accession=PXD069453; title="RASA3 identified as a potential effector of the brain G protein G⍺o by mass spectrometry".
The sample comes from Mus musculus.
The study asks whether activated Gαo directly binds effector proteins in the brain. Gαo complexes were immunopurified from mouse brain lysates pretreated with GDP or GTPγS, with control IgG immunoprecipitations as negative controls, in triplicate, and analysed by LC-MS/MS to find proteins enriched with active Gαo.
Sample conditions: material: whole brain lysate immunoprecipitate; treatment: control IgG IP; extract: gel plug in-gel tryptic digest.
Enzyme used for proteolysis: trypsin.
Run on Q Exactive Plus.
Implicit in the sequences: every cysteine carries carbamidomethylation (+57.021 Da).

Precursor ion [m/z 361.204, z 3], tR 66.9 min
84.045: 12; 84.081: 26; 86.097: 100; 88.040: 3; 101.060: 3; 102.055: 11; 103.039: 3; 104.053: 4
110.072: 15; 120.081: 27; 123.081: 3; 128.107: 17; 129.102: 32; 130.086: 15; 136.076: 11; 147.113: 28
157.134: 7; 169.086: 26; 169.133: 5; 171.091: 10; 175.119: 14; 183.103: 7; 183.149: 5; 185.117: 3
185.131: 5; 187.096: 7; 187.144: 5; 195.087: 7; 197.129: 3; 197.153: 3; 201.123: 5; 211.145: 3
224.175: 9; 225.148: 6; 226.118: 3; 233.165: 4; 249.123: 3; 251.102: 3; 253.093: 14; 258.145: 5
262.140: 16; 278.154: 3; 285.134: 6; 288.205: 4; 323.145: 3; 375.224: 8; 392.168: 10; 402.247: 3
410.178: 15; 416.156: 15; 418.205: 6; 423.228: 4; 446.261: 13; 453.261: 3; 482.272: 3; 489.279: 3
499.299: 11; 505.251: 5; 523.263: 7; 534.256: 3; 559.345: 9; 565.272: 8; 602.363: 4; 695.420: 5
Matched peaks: 147.113: y1 +K, 262.140: y2 +D, 375.224: y3 +L, 446.261: y4 +A, 559.345: y5 +L, 195.087: b2 +HG, 323.145: b3 +Q, 410.178: b4 +S, 523.263: b5 +L, 129.102: y1-H2O, 130.086: y1-NH3, 392.168: b4-H2O, 505.251: b5-H2O, 84.045: imm(Q-NH3), 84.081: imm(K-NH3), 86.097: imm(L/I), 88.040: imm(D), 110.072: imm(H)
Peptide: HGQSLLALDK
Conf.: 99%
Formula: C47H80N14O15 | Calculated monoisotopic mass: 1080.5928 Da | Explained intensity: 51% | Backbone bonds with an ion: 8 of 9 | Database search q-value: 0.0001 | Organism: Mus musculus | Precursor neutral mass: 1080.590 Da | Residues the ladder does not order: H1-G2